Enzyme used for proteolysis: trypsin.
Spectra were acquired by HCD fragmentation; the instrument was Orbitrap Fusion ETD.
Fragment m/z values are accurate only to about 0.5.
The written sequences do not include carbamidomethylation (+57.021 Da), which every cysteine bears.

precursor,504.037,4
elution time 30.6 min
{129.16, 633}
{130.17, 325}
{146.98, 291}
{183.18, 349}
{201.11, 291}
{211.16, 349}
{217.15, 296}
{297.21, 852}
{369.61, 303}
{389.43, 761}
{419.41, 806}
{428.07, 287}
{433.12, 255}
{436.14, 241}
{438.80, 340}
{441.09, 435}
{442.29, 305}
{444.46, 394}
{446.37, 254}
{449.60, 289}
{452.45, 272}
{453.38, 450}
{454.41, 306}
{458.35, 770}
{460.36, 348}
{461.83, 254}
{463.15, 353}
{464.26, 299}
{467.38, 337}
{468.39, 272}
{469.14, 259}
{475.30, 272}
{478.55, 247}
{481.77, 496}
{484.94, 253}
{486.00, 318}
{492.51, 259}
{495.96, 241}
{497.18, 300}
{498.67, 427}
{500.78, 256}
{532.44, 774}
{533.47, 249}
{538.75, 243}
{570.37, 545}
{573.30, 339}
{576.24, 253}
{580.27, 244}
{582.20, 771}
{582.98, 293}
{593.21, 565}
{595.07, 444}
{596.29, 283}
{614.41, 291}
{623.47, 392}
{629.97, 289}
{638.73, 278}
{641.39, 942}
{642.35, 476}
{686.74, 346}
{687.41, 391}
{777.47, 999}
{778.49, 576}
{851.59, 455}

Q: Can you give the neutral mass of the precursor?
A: 2012.119 Da = 4 × (m/z − 1.00728).

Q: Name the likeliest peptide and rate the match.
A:
  KAGLAEAPLVTGQPGPGHGKK [99%]

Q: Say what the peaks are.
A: {"y8": 777.47, "b7": 641.39, "y11(2+)": 532.44, "y12(2+)": 582.20, "y1-18 or b3(2+)": 129.16, "y8 M+1": 778.49, "b6": 570.37, "y10(2+)": 481.77, "b7 M+1": 642.35, "b9": 851.59, "y6": 623.47, "y13(2+)": 638.73}

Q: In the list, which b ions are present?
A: b6, b7 and b9.

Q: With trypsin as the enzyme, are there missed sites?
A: Number missed: 2, directly after K1 and K20.